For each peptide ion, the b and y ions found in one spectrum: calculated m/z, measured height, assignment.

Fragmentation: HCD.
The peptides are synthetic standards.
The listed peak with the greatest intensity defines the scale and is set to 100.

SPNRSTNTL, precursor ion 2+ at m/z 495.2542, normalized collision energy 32
132.102 28 y1
185.092 13 b2
233.150 41 y2
322.162 3 b6 2+
379.183 15 b7 2+
429.707 8 b8 2+
451.738 11 y8 2+
455.236 19 b4
542.268 9 b5
643.316 30 b6
691.373 5 y6
757.359 100 b7
805.416 26 y7
858.406 24 b8
902.469 4 y8

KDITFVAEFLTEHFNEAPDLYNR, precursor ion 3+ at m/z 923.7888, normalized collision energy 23
175.119 23 y1
244.129 17 b2
357.213 39 b3
458.261 29 b4
565.309 52 y4
605.329 22 b5
688.323 57 y11 2+
704.398 31 b6
766.393 59 b13 2+
777.389 83 y6
803.368 29 y13 2+
839.927 56 b14 2+
848.426 44 y7
904.477 45 b8
933.444 44 y15 2+
961.470 47 b16 2+
996.989 61 b17 2+
997.966 56 y16 2+
1033.484 100 y17 2+
1083.019 98 y18 2+
1091.512 27 y9
1103.029 41 b19 2+
1156.553 64 y19 2+
1207.077 73 y20 2+
1238.580 30 y10
1321.132 64 y22 2+

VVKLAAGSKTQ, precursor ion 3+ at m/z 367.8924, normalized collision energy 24
147.076 10 y1
199.144 16 b2
232.129 5 y4 2+
248.124 12 y2
256.184 5 b5 2+
260.640 5 y5 2+
291.702 6 b6 2+
296.158 6 y6 2+
327.239 3 b3
376.219 14 y3
440.323 4 b4
452.267 100 y9 2+
463.251 22 y4
501.801 91 y10 2+
511.360 15 b5
520.273 75 y5
582.397 3 b6
591.310 31 y6
662.347 37 y7
775.431 41 y8

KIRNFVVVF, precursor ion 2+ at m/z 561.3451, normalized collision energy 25
166.086 33 y1
265.155 27 y2
364.223 2 y3
379.737 15 b6 2+
429.271 72 b7 2+
478.806 100 b8 2+
758.467 18 b6
857.536 62 b7
880.504 2 y7
993.588 9 y8

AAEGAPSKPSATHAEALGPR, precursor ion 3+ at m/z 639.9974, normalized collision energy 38
143.081 37 b2
175.119 7 y1
272.124 6 b3
272.172 3 y2
329.146 23 b4
329.193 12 y3
400.183 4 b5
425.730 15 y8 2+
442.277 7 y4
476.254 6 y9 2+
511.773 3 y10 2+
513.314 22 y5
555.289 9 y11 2+
603.815 68 y12 2+
642.357 31 y6
667.862 15 y13 2+
703.339 2 b15 2+
711.378 8 y14 2+
712.362 2 b8
713.394 57 y7
759.905 28 y15 2+
823.934 4 y17 2+
850.453 23 y8
888.455 2 y18 2+
951.501 17 y9
1022.538 9 y10
1109.570 15 y11
1206.623 100 y12
1421.750 4 y14